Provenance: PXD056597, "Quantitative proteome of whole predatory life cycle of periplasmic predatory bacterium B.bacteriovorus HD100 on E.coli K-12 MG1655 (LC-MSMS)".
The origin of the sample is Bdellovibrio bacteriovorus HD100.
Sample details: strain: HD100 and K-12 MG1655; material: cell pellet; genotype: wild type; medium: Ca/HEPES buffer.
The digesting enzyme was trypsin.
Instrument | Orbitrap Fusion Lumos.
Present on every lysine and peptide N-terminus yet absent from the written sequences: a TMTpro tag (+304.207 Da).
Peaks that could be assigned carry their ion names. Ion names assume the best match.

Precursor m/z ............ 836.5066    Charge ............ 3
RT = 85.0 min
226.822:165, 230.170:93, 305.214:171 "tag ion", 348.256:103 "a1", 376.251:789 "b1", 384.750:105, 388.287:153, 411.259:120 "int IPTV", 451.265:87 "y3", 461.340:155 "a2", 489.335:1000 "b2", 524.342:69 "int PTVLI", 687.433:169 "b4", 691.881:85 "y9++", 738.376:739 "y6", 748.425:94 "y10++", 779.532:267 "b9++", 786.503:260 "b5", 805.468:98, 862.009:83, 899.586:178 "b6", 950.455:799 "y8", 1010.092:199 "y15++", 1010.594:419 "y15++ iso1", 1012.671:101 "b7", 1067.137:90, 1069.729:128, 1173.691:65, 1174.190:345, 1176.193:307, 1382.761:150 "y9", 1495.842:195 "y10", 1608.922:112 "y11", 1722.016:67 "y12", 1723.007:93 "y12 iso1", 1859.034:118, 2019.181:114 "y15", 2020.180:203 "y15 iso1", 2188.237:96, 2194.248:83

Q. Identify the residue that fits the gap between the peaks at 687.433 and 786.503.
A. Difference 99.070, in line with valine (V) (residue mass 99.068).

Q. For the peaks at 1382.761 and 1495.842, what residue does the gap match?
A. Measured gap 113.081 versus residue mass 113.084: a match to leucine or isoleucine (L/I).

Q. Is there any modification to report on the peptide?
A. No.

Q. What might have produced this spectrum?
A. AIPTVLILKPDGTELYR [0.99]

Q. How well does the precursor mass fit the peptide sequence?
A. The calculated m/z equals 836.5079; accordingly, the error equals -1.6 ppm.